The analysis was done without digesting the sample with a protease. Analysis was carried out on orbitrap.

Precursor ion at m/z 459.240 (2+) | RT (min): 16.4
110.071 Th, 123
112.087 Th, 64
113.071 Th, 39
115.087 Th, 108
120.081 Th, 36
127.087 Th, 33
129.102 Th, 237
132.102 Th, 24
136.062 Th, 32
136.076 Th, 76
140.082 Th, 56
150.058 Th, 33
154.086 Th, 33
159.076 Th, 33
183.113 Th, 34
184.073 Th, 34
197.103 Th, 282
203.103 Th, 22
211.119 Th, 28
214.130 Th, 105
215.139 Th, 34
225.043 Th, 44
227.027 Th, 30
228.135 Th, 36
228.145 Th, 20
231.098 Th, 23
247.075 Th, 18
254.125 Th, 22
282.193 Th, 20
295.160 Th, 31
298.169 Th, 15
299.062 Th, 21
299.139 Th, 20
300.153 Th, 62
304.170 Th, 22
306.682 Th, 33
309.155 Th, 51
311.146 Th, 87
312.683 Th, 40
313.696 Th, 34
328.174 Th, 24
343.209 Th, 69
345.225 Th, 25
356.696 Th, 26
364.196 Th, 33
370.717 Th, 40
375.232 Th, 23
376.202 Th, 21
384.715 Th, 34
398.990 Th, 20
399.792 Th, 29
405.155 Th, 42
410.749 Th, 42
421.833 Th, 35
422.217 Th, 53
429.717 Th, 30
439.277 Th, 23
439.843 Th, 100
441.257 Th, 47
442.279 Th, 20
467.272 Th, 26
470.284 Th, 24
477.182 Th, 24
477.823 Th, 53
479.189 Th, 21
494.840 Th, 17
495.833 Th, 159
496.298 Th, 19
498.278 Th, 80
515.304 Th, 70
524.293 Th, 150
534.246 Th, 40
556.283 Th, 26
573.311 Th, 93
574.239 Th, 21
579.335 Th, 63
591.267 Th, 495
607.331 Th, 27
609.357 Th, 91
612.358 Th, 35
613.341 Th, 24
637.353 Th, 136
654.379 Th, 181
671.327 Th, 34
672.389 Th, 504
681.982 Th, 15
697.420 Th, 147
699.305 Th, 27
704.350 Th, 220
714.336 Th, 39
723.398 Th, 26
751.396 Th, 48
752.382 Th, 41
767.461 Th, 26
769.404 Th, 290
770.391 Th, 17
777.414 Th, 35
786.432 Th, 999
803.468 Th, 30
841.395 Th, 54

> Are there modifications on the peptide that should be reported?
The answer is no.

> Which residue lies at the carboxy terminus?
The residue is methionine (M).

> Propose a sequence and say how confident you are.
GRIGGGRNM (99%)

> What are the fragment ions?
ion	m/z
immonium R-NH3	112.087
y1	150.058
b2-NH3	197.103
b2	214.130
internal IGG	228.135
y2-NH3	247.075
internal GRN	328.174
b8-NH3++	376.202
b8++	384.715
y8-NH3++	422.217
b5	441.257
a6	470.284
b6	498.278
y5	534.246
y6-NH3	574.239
y6	591.267
b7-NH3	637.353
b7	654.379
y7	704.350
b8-NH3	751.396

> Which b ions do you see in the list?
b2, b5, b6, b7 and b8.

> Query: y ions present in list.
y1, y5, y6 and y7.

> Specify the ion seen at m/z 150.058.
m/z 150.058 is due to y1, that is, the last residue (M), charge 1+.